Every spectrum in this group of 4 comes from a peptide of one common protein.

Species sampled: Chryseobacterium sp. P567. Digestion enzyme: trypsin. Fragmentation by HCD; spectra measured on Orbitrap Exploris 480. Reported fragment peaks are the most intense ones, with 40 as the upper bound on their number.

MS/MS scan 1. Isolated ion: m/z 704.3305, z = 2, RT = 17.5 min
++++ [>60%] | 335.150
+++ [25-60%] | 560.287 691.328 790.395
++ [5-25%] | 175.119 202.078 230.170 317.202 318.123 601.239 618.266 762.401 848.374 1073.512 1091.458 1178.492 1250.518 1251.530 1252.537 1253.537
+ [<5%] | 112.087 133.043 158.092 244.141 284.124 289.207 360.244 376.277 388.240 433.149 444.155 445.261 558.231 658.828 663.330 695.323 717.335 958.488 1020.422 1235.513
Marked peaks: 112.087 (imm(R-NH3)), 133.043 (imm(C(cam))), 158.092 (y1-NH3), 175.119 (y1), 230.170 (whole tag), 284.124 (internal-PAD), 289.207 (a1), 317.202 (b1), 318.123 (y2-NH3), 335.150 (y2), 360.244 (a2), 388.240 (b2), 433.149 (y3-NH3), 444.155 (internal-PADC[Carbamidomethyl]), 445.261 (b3), 560.287 (b4), 601.239 (y5-NH3), 618.266 (y5), 663.330 (a5), 691.328 (b5), 695.323 (parent-H2O++), 717.335 (y6), 762.401 (a6), 790.395 (b6), 848.374 (y7), 958.488 (b8), 1020.422 (y9), 1073.512 (b9), 1091.458 (y10)
Sequence: [TMT6plex]-SAGDMVPADC[Carbamidomethyl]R
Chance of being right: 99%

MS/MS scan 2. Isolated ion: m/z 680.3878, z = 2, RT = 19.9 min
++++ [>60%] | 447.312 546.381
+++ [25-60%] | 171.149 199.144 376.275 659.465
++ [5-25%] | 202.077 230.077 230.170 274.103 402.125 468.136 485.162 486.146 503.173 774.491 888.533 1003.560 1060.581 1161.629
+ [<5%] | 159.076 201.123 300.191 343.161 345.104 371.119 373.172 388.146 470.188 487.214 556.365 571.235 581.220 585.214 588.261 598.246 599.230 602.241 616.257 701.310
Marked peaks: 159.076 (internal-TG), 171.149 (a2), 199.144 (b2), 201.123 (internal-VT), 230.077 (internal-DN), 230.170 (whole tag), 274.103 (internal-TGD), 300.191 (b3), 343.161 (internal-NDI), 345.104 (internal-DND), 373.172 (internal-VTGD), 376.275 (y1), 388.146 (internal-TGDN), 402.125 (internal-GDND), 447.312 (y2), 546.381 (y3), 659.465 (y4), 701.310 (b7), 774.491 (y5), 888.533 (y6), 1003.560 (y7), 1060.581 (y8), 1161.629 (y9)
Sequence: VVTGDNDIVAK[TMT6plex]
Chance of being right: 99%

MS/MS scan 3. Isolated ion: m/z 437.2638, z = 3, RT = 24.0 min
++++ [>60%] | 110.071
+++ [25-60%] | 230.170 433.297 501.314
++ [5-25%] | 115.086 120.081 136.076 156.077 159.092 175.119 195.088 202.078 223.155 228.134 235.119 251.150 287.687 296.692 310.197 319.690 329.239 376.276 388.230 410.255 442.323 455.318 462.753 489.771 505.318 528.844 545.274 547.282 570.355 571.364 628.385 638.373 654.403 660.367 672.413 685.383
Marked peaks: 110.071 (imm(H)), 175.119 (y1), 230.170 (whole tag), 319.690 (y5++), 329.239 (b1), 388.230 (y3), 442.323 (b2), 501.314 (y4), 571.364 (b3), 638.373 (y5), 654.403 (b4-H2O), 672.413 (b4)
Sequence: [TMT6plex]-VLETHLNVR
Chance of being right: 99%

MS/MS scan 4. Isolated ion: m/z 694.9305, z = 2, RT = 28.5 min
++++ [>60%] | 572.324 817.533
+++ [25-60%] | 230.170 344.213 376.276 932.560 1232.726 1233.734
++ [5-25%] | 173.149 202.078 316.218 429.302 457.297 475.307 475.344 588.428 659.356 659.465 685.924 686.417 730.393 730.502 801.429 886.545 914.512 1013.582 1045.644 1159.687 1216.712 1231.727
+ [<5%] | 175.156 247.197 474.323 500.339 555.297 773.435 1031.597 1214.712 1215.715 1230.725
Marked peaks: 230.170 (whole tag), 316.218 (a1), 344.213 (b1), 376.276 (y1), 429.302 (a2), 457.297 (b2), 475.344 (y2), 555.297 (b3-NH3), 572.324 (b3), 588.428 (y3), 659.356 (b4), 659.465 (y4), 685.924 (parent-H2O++), 686.417 (parent-NH3++), 730.393 (b5), 730.502 (y5), 773.435 (a6), 801.429 (b6), 817.533 (y6), 914.512 (b7), 932.560 (y7), 1013.582 (b8), 1045.644 (y8)
Sequence: [TMT6plex]-NLN[Deamidated]SAALVK[TMT6plex]
Chance of being right: 99%

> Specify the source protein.
Magnesium-transporting ATPase, P-type 1 (mgtA, A0AAD0Z0D1, Chryseobacterium indologenes).

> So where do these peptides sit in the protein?
NLNSAALVK (9-17), SAGDMVPADCR (168-178), VLETHLNVR (364-372), VVTGDNDIVAK (558-568).

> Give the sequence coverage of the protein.
Coverage = 40/890 residues = 4%.